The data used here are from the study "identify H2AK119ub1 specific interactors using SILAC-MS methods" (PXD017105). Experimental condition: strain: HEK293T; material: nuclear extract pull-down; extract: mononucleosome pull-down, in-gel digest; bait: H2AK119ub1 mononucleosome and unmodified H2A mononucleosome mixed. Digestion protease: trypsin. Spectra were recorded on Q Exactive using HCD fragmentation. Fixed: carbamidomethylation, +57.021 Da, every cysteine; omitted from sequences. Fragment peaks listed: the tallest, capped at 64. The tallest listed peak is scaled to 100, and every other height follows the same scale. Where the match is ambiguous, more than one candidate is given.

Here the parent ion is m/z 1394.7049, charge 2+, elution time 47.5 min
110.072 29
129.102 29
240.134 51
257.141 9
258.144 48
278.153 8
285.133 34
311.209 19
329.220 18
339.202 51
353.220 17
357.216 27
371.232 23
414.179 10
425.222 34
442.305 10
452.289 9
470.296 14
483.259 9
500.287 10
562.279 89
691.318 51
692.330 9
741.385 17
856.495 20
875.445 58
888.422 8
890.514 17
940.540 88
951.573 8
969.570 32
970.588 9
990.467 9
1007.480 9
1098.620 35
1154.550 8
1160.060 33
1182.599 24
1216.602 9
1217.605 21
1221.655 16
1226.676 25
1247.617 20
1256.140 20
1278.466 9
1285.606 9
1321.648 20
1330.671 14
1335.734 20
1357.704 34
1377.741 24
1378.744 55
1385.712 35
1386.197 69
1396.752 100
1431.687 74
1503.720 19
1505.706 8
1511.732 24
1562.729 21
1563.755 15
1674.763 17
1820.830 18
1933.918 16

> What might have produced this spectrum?
1. VGTVIGSNKLEQMPSKEDAIEHFMK - 0.99

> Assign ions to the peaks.
ion	m/z
y4	562.279
y12	1431.687
precursor-17^2+	1386.197
y7	875.445
b3-18	240.134
y5	691.318
b4-18	339.202
b3	258.144
precursor-18^2+	1385.712
b11	1098.620
b13	1357.704
internal HF	285.133
y3	425.222
y20^2+	1160.060
b10	969.570
imm. H	110.072
a2	129.102
b4	357.216
b12	1226.676
b22^2+	1182.599
internal KLE	371.232
y13	1562.729
b9	856.495
b23^2+	1256.140
b24^2+	1321.648
y10	1247.617
a4	329.220
internal KLE-18	353.220
b5	470.296
internal EHF	414.179
a5	442.305
y21^2+	1216.602
y8	990.467
b5-18	452.289
internal HF-28	257.141
y2	278.153
b10-18	951.573

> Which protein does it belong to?
Poly [ADP-ribose] polymerase 1 (PARP1, P09874), residues 592 to 616.

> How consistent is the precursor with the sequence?
The error is +0.6 ppm, given a calculated m/z of 1394.7040.

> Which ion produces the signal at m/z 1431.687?
The peak at m/z 1431.687 is y12: the last 12 residues (PSKEDAIEHFMK), charge 1+.

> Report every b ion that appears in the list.
b3, b4, b5, b9, b10, b11, b12, b13, b22, b23 and b24.